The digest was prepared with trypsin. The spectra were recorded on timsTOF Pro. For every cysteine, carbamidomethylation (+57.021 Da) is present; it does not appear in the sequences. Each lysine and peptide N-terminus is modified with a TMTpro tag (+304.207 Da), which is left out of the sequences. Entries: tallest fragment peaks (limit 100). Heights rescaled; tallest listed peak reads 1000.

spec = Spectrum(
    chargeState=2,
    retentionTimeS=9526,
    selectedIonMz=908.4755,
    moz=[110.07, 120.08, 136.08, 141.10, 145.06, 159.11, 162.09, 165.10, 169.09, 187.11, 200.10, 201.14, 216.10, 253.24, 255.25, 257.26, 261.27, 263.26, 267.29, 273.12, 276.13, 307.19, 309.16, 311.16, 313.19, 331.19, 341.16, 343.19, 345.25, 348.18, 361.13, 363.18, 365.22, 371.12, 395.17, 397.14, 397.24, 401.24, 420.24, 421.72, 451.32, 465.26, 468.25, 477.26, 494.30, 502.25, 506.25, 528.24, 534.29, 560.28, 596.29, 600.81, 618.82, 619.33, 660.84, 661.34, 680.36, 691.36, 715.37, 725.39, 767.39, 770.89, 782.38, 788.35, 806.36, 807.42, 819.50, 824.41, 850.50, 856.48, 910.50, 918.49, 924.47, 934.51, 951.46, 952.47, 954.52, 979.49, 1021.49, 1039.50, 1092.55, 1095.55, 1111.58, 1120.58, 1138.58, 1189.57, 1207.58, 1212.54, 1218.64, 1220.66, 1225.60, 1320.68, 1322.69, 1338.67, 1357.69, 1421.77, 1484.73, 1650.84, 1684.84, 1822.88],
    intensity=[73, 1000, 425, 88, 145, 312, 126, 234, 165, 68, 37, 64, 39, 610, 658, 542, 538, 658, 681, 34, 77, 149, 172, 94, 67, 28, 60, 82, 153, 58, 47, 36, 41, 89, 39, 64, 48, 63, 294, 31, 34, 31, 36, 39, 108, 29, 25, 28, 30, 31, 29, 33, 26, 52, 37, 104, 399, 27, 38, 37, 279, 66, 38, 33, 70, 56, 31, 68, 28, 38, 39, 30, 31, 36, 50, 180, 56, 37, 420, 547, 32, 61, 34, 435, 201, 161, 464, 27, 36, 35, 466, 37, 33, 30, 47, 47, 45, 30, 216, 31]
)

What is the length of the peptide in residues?
The peptide has 14 residues.

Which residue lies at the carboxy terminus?
Leucine or isoleucine, symbol L/I.

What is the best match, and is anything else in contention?
DPYSGQSVSLFQAL
Confidence in the match: 0.99

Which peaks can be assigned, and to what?
immonium F (120.08); immonium Y (136.08); int SGQ (273.12); y3 (331.19); b1 (420.24); b3 (680.36); b4 (767.39); b5 (824.41); a6 (924.47); b6 (952.47); b7-H2O (1021.49); b7 (1039.50); b8 (1138.58); b9-H2O (1207.58); b9 (1225.60); b10-H2O (1320.68); b10 (1338.67); b13 (1684.84)

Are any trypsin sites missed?
There are none.